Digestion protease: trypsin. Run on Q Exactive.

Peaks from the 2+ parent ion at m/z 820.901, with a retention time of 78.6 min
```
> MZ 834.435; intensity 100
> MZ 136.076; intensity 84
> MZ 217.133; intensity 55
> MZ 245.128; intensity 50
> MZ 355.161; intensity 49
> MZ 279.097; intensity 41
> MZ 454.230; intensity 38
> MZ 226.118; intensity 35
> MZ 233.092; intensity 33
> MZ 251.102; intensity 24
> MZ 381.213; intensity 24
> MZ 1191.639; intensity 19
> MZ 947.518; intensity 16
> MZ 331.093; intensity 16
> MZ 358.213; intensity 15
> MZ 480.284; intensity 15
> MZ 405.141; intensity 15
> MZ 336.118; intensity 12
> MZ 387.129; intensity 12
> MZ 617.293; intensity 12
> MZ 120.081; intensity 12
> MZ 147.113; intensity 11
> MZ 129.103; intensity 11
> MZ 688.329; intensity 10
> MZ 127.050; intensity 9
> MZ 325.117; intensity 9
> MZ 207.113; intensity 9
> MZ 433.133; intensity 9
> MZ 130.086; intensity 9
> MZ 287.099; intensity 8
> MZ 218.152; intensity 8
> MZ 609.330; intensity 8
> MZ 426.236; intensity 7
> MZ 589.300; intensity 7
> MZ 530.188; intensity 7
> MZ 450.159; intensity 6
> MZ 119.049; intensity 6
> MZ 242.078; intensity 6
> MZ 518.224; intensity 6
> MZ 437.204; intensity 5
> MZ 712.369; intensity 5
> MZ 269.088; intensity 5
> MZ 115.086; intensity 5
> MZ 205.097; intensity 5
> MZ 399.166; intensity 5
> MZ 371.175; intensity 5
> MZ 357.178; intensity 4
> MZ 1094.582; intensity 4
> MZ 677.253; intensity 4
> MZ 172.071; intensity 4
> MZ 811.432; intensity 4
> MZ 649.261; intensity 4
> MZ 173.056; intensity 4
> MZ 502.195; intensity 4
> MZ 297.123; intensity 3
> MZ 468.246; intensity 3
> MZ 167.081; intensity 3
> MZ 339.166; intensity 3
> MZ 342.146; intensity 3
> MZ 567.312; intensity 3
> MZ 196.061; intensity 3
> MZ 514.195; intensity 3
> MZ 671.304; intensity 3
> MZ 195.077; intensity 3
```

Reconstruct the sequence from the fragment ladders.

At charge 2+, a precursor m/z of 820.901 gives a neutral mass of 1639.787 Da.

y fragments, read from the C-terminus, starting with one water and one proton (19.018):
y1 147.113: +128.095 = K
y2 218.152: +71.039 = A
y3 381.213: +163.061 = Y
y4 480.284: +99.071 = V
y 834.435: +354.151 = an unresolved gap
y 947.518: +113.083 = L/I
y 1094.582: +147.064 = F
y 1191.639: +97.057 = P
Final y -> MH+: 449.16 = an unresolved gap

Take a proton (1.007) as the start and read the b series from the N-terminus:
b2 279.097: +278.090 = possibly D + Y, or F + M, or M + M(+15.99)
b3 336.118: +57.021 = G
b4 450.159: +114.041 = N

So far the sequence reads <gap 278.090>GNPFL<gap 354.151>VYAK, with masses in place of the unread parts. L stands for leucine or isoleucine, which have the same mass.

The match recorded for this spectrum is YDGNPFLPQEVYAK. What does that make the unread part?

- YD: calculated 278.090, observed 278.090
- PQE: calculated 354.154, observed 354.151
Calculated mass 1639.788 Da; observed 1639.787 Da.

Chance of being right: 99%
Assignments: 120.081 imm F | 129.103 y1-18 | 130.086 y1-17 | 136.076 imm Y | 147.113 y1 | 172.071 int(GN) | 173.056 int(DG) | 217.133 int(PF-28) | 218.152 y2 | 226.118 int(PQ) | 245.128 int(PF) | 251.102 a2 | 279.097 b2 | 287.099 int(DGN) | 336.118 b3 | 339.166 int(QEV-18) | 355.161 int(PQE) | 357.178 int(QEV) | 358.213 int(PFL) | 381.213 y3 | 433.133 b4-17 | 450.159 b4 | 454.230 int(PQEV) | 468.246 int(LPQE) | 480.284 y4 | 530.188 b5-17 | 617.293 int(PQEVY) | 677.253 b6-17 | 688.329 int(PQEVYA) | 712.369 int(PFLPQE) | 834.435 y7 | 947.518 y8 | 1094.582 y9 | 1191.639 y10